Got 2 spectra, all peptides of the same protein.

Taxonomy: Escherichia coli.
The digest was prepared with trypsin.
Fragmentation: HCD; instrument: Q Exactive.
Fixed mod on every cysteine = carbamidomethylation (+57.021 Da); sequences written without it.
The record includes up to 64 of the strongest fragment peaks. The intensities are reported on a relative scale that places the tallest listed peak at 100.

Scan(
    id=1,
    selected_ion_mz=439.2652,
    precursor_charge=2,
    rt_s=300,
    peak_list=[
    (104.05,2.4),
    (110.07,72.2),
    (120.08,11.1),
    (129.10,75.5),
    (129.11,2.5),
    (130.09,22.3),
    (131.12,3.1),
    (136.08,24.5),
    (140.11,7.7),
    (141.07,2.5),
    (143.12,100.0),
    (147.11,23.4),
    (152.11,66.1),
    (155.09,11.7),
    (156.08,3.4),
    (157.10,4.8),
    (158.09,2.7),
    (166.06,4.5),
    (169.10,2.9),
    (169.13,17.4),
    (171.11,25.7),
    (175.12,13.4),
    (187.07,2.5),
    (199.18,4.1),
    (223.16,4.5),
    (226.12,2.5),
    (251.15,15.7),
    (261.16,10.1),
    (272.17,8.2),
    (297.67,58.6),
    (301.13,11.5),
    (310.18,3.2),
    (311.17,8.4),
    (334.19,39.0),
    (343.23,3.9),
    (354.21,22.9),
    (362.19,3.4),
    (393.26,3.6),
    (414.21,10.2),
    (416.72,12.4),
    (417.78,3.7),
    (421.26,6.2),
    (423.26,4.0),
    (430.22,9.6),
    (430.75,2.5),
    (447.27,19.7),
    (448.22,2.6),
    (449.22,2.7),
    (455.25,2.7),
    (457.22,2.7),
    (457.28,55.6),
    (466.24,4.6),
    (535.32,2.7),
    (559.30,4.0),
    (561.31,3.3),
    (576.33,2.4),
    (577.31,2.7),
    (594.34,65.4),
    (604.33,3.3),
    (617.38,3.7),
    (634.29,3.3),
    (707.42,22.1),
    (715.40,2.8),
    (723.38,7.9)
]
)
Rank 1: GLIHK(+68.03)NK
Posterior probability: 99%
Fragment ions: 143.12: a2, 129.10: y1-H2O, 110.07: H immonium, 594.34: y4, 297.67: y4^2+, 457.28: y3, 334.19: internal-HK(+68.03), 171.11: b2, 147.11: y1, 354.21: y5^2+, 130.09: y1-NH3, 707.42: y5, 447.27: internal-IHK(+68.03), 251.15: internal-IH, 261.16: y2, 311.17: internal-K(+68.03)N, 421.26: b4, 223.16: internal-IH-CO, 617.38: b5, 577.31: y4-NH3, 430.75: parent-NH3^2+, 576.33: y4-H2O

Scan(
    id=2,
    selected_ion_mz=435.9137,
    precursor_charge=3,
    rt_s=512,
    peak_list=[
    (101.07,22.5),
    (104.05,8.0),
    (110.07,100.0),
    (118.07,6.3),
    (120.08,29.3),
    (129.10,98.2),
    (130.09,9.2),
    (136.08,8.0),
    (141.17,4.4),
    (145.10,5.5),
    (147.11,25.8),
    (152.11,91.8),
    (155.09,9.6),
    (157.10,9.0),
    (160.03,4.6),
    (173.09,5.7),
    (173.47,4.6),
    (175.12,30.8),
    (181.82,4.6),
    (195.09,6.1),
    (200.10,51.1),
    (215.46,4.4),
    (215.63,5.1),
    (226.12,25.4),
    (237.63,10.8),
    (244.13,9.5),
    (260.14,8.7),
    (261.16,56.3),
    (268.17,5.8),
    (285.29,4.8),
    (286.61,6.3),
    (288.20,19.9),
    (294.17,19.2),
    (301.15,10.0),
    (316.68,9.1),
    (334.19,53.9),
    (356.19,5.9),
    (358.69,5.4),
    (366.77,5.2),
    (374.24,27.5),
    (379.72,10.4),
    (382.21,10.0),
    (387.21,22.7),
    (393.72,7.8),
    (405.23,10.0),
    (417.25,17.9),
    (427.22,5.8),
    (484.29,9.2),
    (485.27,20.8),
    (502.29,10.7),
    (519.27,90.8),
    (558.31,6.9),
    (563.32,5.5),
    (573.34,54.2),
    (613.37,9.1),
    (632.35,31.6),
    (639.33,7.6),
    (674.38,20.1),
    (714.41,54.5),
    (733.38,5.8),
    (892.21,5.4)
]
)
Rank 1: HK(+68.03)ANLTAQINK
Posterior probability: 99%
Fragment ions: 110.07: H immonium, 129.10: y1-H2O, 519.27: b4, 261.16: y2, 573.34: y5, 334.19: b2, 200.10: internal-AQ, 632.35: b5, 374.24: y3, 147.11: y1, 387.21: b3-H2O, 101.07: Q immonium, 485.27: y4-NH3, 674.38: y6, 502.29: y4, 382.21: internal-K(+68.03)AN, 405.23: b3, 301.15: internal-TAQ, 244.13: y2-NH3, 130.09: y1-NH3, 484.29: y4-H2O, 316.68: b5^2+, 260.14: b4^2+, 393.72: b7-H2O^2+, 356.19: internal-QIN, 268.17: internal-K(+68.03)A, 173.09: internal-TA, 145.10: internal-TA-CO, 358.69: b6-NH3^2+

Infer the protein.
Small ribosomal subunit protein bS20 (rpsT, P0A7U9).

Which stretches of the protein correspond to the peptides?
GLIHKNK (65-71), HKANLTAQINK (75-85).

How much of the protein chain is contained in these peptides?
21% of the sequence (18 out of 87 residues).